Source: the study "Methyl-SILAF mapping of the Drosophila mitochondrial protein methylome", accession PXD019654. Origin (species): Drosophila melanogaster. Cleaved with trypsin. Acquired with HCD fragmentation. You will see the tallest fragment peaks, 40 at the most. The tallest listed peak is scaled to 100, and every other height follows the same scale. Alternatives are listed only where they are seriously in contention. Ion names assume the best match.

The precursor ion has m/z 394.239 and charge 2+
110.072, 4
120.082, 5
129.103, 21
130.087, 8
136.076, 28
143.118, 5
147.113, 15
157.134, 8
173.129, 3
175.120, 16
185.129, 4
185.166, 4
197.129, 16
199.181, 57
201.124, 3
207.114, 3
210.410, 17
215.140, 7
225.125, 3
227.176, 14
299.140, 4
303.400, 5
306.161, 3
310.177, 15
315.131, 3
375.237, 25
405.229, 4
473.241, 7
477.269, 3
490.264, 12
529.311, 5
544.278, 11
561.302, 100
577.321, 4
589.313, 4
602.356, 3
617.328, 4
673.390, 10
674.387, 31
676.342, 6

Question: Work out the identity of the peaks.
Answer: y1 = 175.120, y3 = 375.237, y4 = 490.264, y5 = 561.302, y6 = 674.387, b2 = 227.176, y4-NH3 = 473.241, y5-NH3 = 544.278, a2 = 199.181, LA-CO internal = 157.134, TV-CO internal = 173.129, LA internal = 185.129, TV internal = 201.124

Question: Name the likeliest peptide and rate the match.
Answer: LLADTVR
Confidence: 0.99

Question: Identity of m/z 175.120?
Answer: The peak at m/z 175.120 belongs to y1, i.e. the last residue (R), charge 1+.

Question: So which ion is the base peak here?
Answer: That's y5 at m/z 561.302, in other words the last 5 residues (ADTVR), charge 1+.

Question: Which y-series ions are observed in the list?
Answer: y1, y3, y4, y5 and y6.